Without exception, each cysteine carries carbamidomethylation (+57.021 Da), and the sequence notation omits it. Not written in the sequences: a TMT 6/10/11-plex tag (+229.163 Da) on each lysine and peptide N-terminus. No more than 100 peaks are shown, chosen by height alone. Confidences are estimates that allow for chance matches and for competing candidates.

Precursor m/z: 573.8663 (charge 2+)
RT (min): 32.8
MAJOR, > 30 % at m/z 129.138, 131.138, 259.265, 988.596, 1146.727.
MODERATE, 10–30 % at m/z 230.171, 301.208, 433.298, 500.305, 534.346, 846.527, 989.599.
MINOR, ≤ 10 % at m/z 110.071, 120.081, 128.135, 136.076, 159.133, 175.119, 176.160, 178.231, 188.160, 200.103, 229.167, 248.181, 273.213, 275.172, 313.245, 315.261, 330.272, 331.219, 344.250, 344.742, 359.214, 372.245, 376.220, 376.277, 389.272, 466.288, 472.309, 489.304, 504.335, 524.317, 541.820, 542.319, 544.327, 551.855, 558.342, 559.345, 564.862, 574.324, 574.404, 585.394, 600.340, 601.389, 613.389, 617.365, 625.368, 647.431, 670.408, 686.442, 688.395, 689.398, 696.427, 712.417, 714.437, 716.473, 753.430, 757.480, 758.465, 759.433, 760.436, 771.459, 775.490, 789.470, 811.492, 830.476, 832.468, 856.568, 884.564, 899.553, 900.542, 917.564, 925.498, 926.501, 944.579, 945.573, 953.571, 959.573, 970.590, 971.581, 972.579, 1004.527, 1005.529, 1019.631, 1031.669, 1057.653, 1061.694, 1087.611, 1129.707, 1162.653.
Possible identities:
1) AAQLTGK (almost certain, 99%)
Modifications: only the fixed ones
Elemental formula: C45[13C]8H93N11[15N]2O14
Monoisotopic mass: 1145.7174 Da
Error: +0.6 ppm
Explained intensity: 54%
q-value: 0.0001
Protein: Uncharacterized RNA methyltransferase YfjO (yfjO, O31545)
Position in protein: 312-318
Measured neutral mass: 1145.718 Da
Order taken from the database: none
Identified fragments: reporter ion (128.14); reporter ion (129.14); reporter ion (131.14); tag ion (230.17); a1+ (273.21); b1+ (301.21); a2+ (344.25); b2+ (372.25); y1+ (376.28); y2+ (433.30); a3+ (472.31); b3+ (500.31); y3+ (534.35); precursor-H2O++ (564.86); a4+ (585.39); b4+ (613.39); y4+ (647.43); a5+ (686.44); b5-H2O+ (696.43); b5+ (714.44); y5-H2O+ (757.48); y5-NH3+ (758.47); b6+ (771.46); y5+ (775.49); y6+ (846.53); precursor+ (1146.73)

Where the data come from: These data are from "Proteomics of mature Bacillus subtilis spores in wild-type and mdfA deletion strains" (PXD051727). Species: Bacillus subtilis PY79. The study asks how metabolic differentiation during sporulation, which depends on the mdfA (yjbA) gene, affects the proteome of mature Bacillus subtilis spores. Wild-type and mdfA deletion spores were labelled with two TMT10plex tags (129C and 130N), combined, and split into eight high-pH reversed-phase fractions. Spores lysed in 8 M urea, reduced with TCEP, alkylated with chloroacetamide, digested with LysC and trypsin, C18 desalted, TMT10plex labelled, high-pH reversed-phase fractionated into 8 fractions; nano-UPLC C18 with Orbitrap Fusion Lumos HCD data-dependent acquisition. Experimental condition: strain: PY79; material: mature spores; extract: high pH reversed-phase peptide fraction; fraction: 5. The enzyme used for digestion was trypsin.